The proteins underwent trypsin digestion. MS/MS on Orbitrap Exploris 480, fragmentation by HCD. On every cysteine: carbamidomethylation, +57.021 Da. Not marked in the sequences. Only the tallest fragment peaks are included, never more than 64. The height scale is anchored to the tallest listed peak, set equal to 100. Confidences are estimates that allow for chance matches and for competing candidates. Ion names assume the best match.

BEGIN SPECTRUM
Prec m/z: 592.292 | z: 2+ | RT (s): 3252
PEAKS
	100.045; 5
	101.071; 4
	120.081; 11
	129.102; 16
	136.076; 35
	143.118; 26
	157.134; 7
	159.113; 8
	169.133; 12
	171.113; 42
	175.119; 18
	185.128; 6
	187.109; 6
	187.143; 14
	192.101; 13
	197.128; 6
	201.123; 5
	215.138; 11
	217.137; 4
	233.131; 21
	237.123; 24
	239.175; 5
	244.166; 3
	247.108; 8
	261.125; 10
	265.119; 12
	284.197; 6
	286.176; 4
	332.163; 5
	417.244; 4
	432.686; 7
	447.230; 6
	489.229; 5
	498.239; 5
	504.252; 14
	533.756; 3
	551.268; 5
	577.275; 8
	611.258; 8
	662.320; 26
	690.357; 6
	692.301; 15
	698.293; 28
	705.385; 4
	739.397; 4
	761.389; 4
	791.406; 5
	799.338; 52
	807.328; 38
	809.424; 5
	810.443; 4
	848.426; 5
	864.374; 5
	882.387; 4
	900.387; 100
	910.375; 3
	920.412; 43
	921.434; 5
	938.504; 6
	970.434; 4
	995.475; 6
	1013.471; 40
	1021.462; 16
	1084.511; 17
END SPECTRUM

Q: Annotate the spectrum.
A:
mz,ion
175.119,y1
611.258,y4
698.293,y5
799.338,y6
900.387,y7
1013.471,y8
1084.511,y9
171.113,b2
284.197,b3
533.756,y9-18(2+)
143.118,a2
157.134,int(AI-28)
185.128,int(AI)
187.143,int(IT-28)
197.128,int(IT-18)
215.138,int(IT)
286.176,int(AIT)
120.081,imm. F

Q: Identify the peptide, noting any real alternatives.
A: VAITTSCFER
Estimated confidence: 99%
Looks chimeric with: M(+15.99)LAGKPYFSVASGGGTGR, charge 3, m/z 591.29; its peaks: b2 261.125, b3 332.163, y5 447.230, y6 504.252, y8 662.320, y9 761.389, y10 848.426